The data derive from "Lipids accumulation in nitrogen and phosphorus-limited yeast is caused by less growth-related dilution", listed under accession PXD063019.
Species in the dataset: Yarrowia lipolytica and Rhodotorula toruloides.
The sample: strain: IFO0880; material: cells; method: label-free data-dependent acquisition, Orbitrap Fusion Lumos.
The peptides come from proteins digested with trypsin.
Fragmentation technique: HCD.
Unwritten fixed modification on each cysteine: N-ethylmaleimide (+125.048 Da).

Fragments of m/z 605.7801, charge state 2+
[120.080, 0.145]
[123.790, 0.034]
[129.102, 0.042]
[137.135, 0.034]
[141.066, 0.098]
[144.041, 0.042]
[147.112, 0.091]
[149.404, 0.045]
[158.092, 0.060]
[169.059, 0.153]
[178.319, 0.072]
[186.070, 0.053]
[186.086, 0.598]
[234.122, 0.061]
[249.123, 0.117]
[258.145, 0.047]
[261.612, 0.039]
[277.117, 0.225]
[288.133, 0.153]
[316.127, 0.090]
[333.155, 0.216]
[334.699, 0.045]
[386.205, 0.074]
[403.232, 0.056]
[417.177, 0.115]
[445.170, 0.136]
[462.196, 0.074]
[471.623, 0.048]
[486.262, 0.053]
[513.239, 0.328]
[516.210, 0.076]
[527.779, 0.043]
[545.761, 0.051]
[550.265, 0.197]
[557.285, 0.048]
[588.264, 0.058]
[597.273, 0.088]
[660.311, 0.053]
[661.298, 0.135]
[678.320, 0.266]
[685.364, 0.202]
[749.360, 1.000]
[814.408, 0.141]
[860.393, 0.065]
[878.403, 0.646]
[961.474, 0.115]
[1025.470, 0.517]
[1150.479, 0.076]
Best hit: ANFEAQM[Oxidation]QQK
Certainty: confident
Alternatives: none close
PTMs: oxidation on M7
Chemical formula: C50H79N15O18S
Calculated monoisotopic mass: 1209.5448 Da
Mass error: +0.7 ppm
Intensity explained: 83%
Neutral mass: 1209.546 Da
Stretches of unproven order: A1-N2
Ion assignments: 120.080 = imm. F; 129.102 = y1-H2O; 147.112 = y1; 158.092 = a2; 169.059 = b2-NH3; 186.086 = b2; 249.123 = int FE-CO; 258.145 = y2-NH3; 277.117 = int FE; 316.127 = b3-NH3; 333.155 = b3; 386.205 = y3-NH3; 403.232 = y3; 445.170 = b4-NH3; 462.196 = b4; 513.239 = y8(2+); 516.210 = b5-NH3; 550.265 = y4; 597.273 = prec-NH3(2+); 661.298 = b6; 678.320 = y5; 685.364 = y6-CH4SO; 749.360 = y6; 814.408 = y7-CH4SO; 860.393 = y7-H2O; 878.403 = y7; 961.474 = y8-CH4SO; 1025.470 = y8